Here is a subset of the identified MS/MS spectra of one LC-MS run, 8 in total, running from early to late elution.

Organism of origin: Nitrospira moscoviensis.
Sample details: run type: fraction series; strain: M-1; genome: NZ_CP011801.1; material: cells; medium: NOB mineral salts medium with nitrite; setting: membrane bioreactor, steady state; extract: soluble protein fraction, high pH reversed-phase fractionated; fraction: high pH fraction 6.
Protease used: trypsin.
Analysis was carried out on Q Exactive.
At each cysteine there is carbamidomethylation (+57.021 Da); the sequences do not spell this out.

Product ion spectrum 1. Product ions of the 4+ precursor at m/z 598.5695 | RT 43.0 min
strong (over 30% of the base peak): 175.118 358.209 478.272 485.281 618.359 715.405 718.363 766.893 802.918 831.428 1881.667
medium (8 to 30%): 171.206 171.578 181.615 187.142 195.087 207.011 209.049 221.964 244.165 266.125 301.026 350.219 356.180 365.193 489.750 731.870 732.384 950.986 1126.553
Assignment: VLHGAPIASDSRGEAAAAPGSLSVR selected as M+2
Confidence: very likely
Calculated monoisotopic mass: 2388.2510 Da; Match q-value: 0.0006
Assigned peaks:
- 175.118: y1 +R
- 618.359: y6
- 715.405: y7 +P
- 358.209: y7²⁺
- 350.219: b3 +VLH
- 478.272: b5 +GA
- 766.893: b16²⁺
- 195.087: internal-HG
- 266.125: internal-HGA

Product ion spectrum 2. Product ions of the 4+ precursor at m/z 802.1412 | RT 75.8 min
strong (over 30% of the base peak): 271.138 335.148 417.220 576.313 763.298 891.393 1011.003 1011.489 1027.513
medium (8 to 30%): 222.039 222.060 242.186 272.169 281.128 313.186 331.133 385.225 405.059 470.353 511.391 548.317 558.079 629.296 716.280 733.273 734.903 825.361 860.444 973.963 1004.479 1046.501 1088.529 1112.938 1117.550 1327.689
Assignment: AQALQAEACGLAPHVDMNPILLKPESDCR selected as M+1
Confidence: very likely
Calculated monoisotopic mass: 3203.5526 Da; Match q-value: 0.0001
Assigned peaks:
- 335.148: y2 +CR
- 763.298: y6
- 891.393: y7 +K
- 1004.479: y8 +L
- 1117.550: y9 +L
- 1327.689: y11 +PI
- 1011.003: y17²⁺
- 1046.501: y18²⁺ +A
- 271.138: b3 +AQA
- 242.186: internal-LK
- 313.186: internal-QAL

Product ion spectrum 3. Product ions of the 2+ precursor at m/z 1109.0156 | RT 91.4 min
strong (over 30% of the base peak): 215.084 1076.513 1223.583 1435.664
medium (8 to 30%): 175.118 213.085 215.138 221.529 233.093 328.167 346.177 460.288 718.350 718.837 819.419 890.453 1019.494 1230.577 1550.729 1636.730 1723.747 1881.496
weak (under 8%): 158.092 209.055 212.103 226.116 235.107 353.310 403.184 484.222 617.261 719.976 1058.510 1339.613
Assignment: MTLFSSNPDFGEATEELTAR selected as M+1
Confidence: near certain
Calculated monoisotopic mass: 2215.0103 Da; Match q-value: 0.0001
Assigned peaks:
- 175.118: y1 +R
- 460.288: y4 +LTA
- 819.419: y7 +TEE
- 890.453: y8 +A
- 1019.494: y9 +E
- 1076.513: y10 +G
- 1223.583: y11 +F
- 1435.664: y13 +PD
- 1636.730: y15 +SN
- 1723.747: y16 +S
- 233.093: b2 +MT
- 346.177: b3 +L
- 158.092: y1-NH3
- 1058.510: y10-H2O
- 215.084: b2-H2O
- 328.167: b3-H2O
- 212.103: internal-NP
- 213.085: internal-PD
- 215.138: internal-TL
- 235.107: internal-FS

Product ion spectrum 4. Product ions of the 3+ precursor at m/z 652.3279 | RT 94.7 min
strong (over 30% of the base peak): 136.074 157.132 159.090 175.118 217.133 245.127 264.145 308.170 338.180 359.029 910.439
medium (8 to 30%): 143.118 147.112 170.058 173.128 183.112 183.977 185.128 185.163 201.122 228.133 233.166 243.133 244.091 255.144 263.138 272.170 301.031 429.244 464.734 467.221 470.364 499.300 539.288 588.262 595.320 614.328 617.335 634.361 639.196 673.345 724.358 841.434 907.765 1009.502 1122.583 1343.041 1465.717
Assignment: FPPFLDDLVWEKEYR selected as M+1
Confidence: near certain
Calculated monoisotopic mass: 1952.9672 Da; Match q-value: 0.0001
Assigned peaks:
- 175.118: y1 +R
- 338.180: y2 +Y
- 467.221: y3 +E
- 595.320: y4 +K
- 724.358: y5 +E
- 910.439: y6 +W
- 1009.502: y7 +V
- 1122.583: y8 +L
- 1465.717: y11 +LDD
- 245.127: b2 +FP
- 217.133: a2
- 588.262: internal-PFLDD
- 136.074: Imm-Y
- 159.090: Imm-W

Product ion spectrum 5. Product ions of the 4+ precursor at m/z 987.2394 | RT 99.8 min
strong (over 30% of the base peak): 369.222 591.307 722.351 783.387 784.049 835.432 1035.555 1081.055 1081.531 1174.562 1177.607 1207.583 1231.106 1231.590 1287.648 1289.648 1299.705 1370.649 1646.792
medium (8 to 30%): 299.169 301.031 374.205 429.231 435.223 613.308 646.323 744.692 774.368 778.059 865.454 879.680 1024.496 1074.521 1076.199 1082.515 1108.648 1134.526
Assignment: LANDPFTGVHHVTAADREVTSELLYGDTVLMTVTDR selected as M+2
Confidence: very likely
Calculated monoisotopic mass: 3942.9422 Da; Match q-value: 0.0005
Assigned peaks:
- 591.307: y5
- 722.351: y6 +M
- 835.432: y7 +L
- 1035.555: y9 +TV
- 1207.583: y11 +GD
- 1370.649: y12 +Y
- 1177.607: y32³⁺
- 299.169: b3 +LAN
- 1646.792: b16
- 1174.562: b22²⁺
- 783.387: b22³⁺
- 1231.106: b23²⁺ +L
- 1287.648: b24²⁺ +L
- 429.231: internal-DTVL

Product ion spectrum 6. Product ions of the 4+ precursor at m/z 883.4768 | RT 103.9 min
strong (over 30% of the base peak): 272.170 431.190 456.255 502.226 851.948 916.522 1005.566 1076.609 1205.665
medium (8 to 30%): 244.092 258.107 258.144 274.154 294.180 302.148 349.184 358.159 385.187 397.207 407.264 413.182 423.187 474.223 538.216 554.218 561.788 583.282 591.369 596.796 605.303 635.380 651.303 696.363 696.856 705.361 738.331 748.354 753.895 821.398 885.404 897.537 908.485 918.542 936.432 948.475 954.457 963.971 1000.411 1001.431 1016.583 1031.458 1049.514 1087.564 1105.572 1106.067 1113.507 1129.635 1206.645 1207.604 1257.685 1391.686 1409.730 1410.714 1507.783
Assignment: LRADPHGFLDSVTPPVILDEVQNVPEVFGLVR selected as M+2
Confidence: very likely
Calculated monoisotopic mass: 3527.8777 Da; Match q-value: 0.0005
Assigned peaks:
- 591.369: y5
- 916.522: y8 +PEV
- 1129.635: y10 +NV
- 1257.685: y11 +Q
- 456.255: b4
- 561.788: b10²⁺
- 605.303: b11²⁺ +S
- 1409.730: b13 +VT
- 705.361: b13²⁺
- 753.895: b14²⁺ +P
- 851.948: b16²⁺ +PV
- 908.485: b17²⁺ +I
- 596.796: b11-NH3²⁺
- 1391.686: b13-H2O
- 696.363: b13-H2O²⁺
- 696.856: b13-NH3²⁺
- 294.180: internal-PPV
- 358.159: internal-LDE
- 407.264: internal-PPVI

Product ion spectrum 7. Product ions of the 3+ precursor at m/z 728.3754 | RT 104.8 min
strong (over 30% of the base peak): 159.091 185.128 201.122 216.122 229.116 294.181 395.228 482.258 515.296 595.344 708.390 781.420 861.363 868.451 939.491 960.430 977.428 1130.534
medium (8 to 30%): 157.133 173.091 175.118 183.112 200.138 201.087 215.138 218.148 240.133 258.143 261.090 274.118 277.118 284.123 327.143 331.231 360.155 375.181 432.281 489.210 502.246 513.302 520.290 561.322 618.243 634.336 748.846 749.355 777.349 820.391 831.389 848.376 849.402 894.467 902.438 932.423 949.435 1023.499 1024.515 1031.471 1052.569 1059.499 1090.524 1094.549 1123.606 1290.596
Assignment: DLMEEKDVVALASWLSTFK selected as M+1
Confidence: near certain
Calculated monoisotopic mass: 2181.1028 Da; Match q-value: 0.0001
Assigned peaks:
- 294.181: y2 +FK
- 395.228: y3 +T
- 482.258: y4 +S
- 595.344: y5 +L
- 781.420: y6 +W
- 868.451: y7 +S
- 939.491: y8 +A
- 1052.569: y9 +L
- 1123.606: y10 +A
- 229.116: b2 +DL
- 360.155: b3 +M
- 618.243: b5 +EE
- 861.363: b7 +KD
- 960.430: b8 +V
- 1059.499: b9 +V
- 1130.534: b10 +A
- 201.122: a2
- 157.133: internal-AL-CO
- 185.128: internal-AL
- 240.133: internal-EK-H2O
- 258.143: internal-EK
- 261.090: internal-ME
- 274.118: internal-SW
- 159.091: Imm-W

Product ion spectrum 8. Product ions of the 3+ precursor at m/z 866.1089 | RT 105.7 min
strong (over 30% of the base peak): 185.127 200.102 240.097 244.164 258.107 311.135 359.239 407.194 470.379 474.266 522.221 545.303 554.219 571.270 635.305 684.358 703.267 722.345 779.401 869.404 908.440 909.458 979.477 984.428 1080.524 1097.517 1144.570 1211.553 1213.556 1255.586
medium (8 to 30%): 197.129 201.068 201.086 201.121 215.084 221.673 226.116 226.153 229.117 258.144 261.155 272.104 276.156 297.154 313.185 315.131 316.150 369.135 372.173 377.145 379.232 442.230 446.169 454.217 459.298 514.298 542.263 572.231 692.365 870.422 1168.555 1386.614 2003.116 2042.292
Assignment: LAQEEIFGPVLSVMTAESFADALR selected as M+2
Confidence: near certain
Calculated monoisotopic mass: 2593.3098 Da; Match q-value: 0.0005
Assigned peaks:
- 359.239: y3 +ALR
- 474.266: y4 +D
- 545.303: y5 +A
- 692.365: y6 +F
- 779.401: y7 +S
- 908.440: y8 +E
- 979.477: y9 +A
- 1080.524: y10 +T
- 1211.553: y11 +M
- 185.127: b2 +LA
- 313.185: b3 +Q
- 442.230: b4 +E
- 571.270: b5 +E
- 684.358: b6 +I
- 870.422: b8-H2O
- 258.107: internal-ADA
- 372.173: internal-EEI